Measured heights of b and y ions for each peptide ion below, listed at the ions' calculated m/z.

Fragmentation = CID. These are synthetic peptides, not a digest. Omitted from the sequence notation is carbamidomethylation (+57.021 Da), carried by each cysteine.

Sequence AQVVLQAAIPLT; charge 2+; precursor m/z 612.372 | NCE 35
<pre>
  299.171=2 b3
  330.202=55 y3
  398.240=4 b4
  443.286=19 y4
  511.324=6 b5
  514.324=2 y5
  585.361=21 y6
  639.382=21 b6
  710.420=4 b7
  713.419=5 y7
  781.457=21 b8
  826.503=8 y8
  894.541=100 b9
  925.572=1 y9
  1104.678=2 b11
</pre>

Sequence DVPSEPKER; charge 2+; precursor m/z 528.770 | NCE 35
<pre>
  175.119=1 y1
  215.103=2 b2
  421.722=100 y7^2
  471.256=20 y8^2
  658.352=2 y5
  745.384=4 y6
  842.437=12 y7
</pre>

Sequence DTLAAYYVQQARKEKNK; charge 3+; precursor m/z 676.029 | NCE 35
<pre>
  217.082=3 b2
  330.166=5 b3
  401.203=7 b4
  437.267=1 y7^2
  472.240=5 b5
  501.296=2 y8^2
  565.325=4 y9^2
  614.860=6 y10^2
  635.304=5 b6
  646.388=1 y5
  696.391=26 y11^2
  777.923=65 y12^2
  798.367=2 b7
  813.442=93 y13^2
  819.418=2 b14^2
  848.960=100 y14^2
  883.465=4 b15^2
  897.435=4 b8
  905.502=41 y15^2
  940.487=4 b16^2
</pre>

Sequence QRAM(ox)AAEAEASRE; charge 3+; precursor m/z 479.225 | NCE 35
<pre>
  148.060=4 y1
  252.123=2 b4^2
  285.167=2 b2
  287.642=4 b5^2
  296.140=2 y5^2
  304.162=5 y2
  323.160=16 b6^2
  331.659=8 y6^2
  356.204=5 b3
  387.682=100 b7^2
  391.194=26 y3
  396.180=5 y7^2
  423.200=36 b8^2
  431.699=3 y8^2
  462.231=36 y4
  467.217=12 y9^2
  487.722=13 b9^2
  503.239=2 b4
  523.240=25 b10^2
  566.756=11 b11^2
  574.277=3 b5
  591.273=21 y5
  645.314=56 b6
  662.310=14 y6
  774.356=12 b7
  791.353=8 y7
  845.393=5 b8
</pre>

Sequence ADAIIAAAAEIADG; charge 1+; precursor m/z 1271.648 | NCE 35
<pre>
  555.314=3 b6
  626.351=5 b7
  697.388=14 b8
  717.341=1 y8
  768.425=17 b9
  897.468=71 b10
  1010.552=100 b11
  1081.589=69 b12
  1196.616=43 b13
</pre>

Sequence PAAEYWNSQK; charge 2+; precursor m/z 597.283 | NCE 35
<pre>
  169.097=3 b2
  240.134=20 b3
  275.171=2 y2
  362.203=12 y3
  369.177=29 b4
  413.198=1 y6^2
  476.246=23 y4
  477.719=5 y7^2
  532.240=25 b5
  548.757=2 y9^2
  662.326=55 y5
  718.320=16 b6
  825.389=77 y6
  832.362=6 b7
  919.394=4 b8
  954.432=37 y7
  1025.469=100 y8
  1047.453=6 b9
  1096.506=29 y9
</pre>